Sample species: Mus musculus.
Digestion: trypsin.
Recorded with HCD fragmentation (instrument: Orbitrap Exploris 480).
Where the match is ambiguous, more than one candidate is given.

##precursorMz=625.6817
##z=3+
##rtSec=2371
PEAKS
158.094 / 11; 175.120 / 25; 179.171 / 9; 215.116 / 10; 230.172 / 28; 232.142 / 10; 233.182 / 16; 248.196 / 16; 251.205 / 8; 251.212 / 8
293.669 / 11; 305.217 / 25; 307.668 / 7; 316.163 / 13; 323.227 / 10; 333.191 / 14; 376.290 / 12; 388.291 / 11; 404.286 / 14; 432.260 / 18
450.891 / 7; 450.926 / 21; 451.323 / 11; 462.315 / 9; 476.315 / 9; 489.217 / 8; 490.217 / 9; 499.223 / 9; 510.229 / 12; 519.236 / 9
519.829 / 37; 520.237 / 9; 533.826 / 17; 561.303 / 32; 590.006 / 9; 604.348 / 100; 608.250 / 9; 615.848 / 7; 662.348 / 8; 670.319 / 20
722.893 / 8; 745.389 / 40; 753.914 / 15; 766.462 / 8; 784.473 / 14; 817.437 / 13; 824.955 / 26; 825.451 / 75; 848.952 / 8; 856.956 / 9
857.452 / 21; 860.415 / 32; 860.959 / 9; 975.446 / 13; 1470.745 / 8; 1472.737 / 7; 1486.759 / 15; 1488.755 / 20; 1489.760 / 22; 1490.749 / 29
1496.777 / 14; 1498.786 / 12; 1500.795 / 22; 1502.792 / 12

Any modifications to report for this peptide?
Yes. Mods: a TMTpro tag on the N-terminus, a TMTpro tag on K2 and oxidation on M5.

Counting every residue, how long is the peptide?
A total of 11 residues.

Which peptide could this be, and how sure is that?
[TMTpro]-VK[TMTpro]DDM[Oxidation]TEVTGR (confidence 0.99)

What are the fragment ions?
158.094  y1-NH3
175.120  y1
215.116  y2-NH3
232.142  y2
305.217  intact tag
316.163  y3-NH3
333.191  y3
376.290  a1
404.286  b1
432.260  y4
476.315  b3(2+)
533.826  b4(2+)
561.303  y5
604.348  parent-CH4SO(3+)
662.348  y6
745.389  y7-CH4SO
860.415  y8-CH4SO
975.446  y9-CH4SO

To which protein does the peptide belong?
Protein argonaute-1 (Ago1, Q8CJG1), residues 399 to 409.

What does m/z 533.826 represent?
Assignment for m/z 533.826: b4(2+), i.e. the first 4 residues (VKDD), charge 2+.